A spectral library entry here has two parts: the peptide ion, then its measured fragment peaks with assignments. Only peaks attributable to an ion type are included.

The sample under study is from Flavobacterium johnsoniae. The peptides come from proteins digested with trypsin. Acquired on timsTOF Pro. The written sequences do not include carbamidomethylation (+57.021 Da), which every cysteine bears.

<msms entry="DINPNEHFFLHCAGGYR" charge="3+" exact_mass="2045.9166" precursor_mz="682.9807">
<MZ>229.115 325.152 342.154 452.224 614.283 804.365 820.353 967.431 1704.767 1818.816</MZ>
<intensity>4 4 14 7 4 8 16 4 100 43</intensity>
<ann>"b2" "b3-H2O" "y6++" "y4" "b10++" "y13++" "b7" "b8" "y14" "y15"</ann>
</msms>
Confidence: 0.99